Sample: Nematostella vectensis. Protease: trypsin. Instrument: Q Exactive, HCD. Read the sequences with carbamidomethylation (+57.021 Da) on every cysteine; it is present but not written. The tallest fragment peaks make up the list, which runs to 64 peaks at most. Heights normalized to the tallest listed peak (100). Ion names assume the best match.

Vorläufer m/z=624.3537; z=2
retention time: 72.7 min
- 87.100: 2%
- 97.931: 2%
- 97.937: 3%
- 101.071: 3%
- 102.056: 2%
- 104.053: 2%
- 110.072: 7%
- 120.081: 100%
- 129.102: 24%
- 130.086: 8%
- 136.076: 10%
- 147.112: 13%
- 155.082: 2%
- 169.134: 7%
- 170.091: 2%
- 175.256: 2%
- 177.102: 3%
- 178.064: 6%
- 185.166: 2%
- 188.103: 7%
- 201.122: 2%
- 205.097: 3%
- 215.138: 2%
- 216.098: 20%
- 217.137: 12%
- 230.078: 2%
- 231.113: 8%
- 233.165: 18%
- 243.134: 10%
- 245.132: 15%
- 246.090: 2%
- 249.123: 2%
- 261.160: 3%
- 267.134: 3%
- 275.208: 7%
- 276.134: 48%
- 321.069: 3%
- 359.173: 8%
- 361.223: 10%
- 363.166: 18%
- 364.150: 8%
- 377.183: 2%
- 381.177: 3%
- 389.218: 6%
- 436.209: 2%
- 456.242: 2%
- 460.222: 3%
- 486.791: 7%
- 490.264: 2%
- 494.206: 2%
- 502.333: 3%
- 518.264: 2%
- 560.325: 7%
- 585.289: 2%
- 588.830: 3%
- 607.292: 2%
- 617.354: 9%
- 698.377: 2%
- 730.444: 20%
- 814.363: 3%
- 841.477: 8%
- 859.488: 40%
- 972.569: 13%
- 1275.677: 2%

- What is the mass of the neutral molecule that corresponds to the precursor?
  Computed: 1246.693 Da. Method: (m/z − 1.00728) × 2.

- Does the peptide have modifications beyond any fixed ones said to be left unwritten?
  No, nothing to report.

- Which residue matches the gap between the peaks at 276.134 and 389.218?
  Observed difference: 113.084. Matching residue: leucine or isoleucine (L/I). Residue mass: 113.084.

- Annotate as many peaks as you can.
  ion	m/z
a2	101.071
immonium E	102.056
immonium F	120.081
y1-H2O	129.102
y1-NH3	130.086
y1	147.112
GF-CO internal	177.102
GF internal	205.097
IE-CO internal	215.138
DN internal	230.078
FI-CO internal	233.165
IE internal	243.134
FI internal	261.160
y2	275.208
b3	276.134
a4	361.223
b4	389.218
LDNL internal	456.242
y8 2+	486.791
a5	490.264
y4	502.333
b5	518.264
y9 2+	560.325
y10 2+	588.830
y5	617.354
y6	730.444
y7-H2O	841.477
y7	859.488
y8	972.569

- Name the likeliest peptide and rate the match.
  AGFIELDNLKK
Confidence: 0.99
Not ruled out: none

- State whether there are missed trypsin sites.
  1; cleavage was missed after K10.

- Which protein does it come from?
  Dipeptidyl peptidase 2 (NEMVEDRAFT_v1g84126, A7RK54), residues 191 to 201 (other genes whose proteins hold it: 1).

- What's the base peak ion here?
  At m/z 120.081: immonium F, corresponding to the immonium ion of phenylalanine.